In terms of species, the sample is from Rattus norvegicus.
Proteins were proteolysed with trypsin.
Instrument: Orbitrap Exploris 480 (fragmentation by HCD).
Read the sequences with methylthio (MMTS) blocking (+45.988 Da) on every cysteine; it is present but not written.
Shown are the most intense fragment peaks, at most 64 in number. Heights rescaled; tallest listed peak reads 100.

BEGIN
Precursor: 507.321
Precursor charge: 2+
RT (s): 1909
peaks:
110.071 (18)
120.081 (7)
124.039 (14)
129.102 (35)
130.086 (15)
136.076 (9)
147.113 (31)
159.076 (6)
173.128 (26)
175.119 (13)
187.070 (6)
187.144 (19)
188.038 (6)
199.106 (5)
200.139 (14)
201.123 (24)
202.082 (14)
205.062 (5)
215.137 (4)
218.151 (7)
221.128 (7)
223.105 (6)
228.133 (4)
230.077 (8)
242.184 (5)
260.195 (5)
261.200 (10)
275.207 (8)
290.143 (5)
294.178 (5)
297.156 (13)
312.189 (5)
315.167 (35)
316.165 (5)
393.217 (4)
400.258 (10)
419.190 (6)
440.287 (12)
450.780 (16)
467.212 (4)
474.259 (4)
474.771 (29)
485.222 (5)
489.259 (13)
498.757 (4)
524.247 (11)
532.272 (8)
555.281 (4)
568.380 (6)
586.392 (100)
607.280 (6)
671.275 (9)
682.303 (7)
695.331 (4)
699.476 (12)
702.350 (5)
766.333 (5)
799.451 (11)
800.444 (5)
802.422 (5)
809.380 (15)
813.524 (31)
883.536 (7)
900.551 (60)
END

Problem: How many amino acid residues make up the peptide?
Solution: Peptide length = 9 residues.

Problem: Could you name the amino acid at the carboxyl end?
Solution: Lysine, written K.

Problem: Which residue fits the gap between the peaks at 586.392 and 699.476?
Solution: The residue matching the gap of 113.084 is leucine or isoleucine (L/I), residue mass 113.084.

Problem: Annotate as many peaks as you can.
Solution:
147.113 y1 +K
275.207 y2 +K
586.392 y5 +PTI
699.476 y6 +I
813.524 y7 +N
900.551 y8 +S
450.780 y8 2+
201.123 b2 +IS
315.167 b3 +N
129.102 y1-H2O
130.086 y1-NH3
568.380 y5-H2O
297.156 b3-H2O
173.128 a2
187.144 int TI-CO
199.106 int PT
200.139 int NI-CO
202.082 int SN
215.137 int TI
228.133 int NI
242.184 int IK
440.287 int PTIK

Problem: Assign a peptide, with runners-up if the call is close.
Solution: ISNIPTIKK (firm)

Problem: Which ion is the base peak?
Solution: Peak at m/z 586.392, assigned y5: the last 5 residues (PTIKK), charge 1+.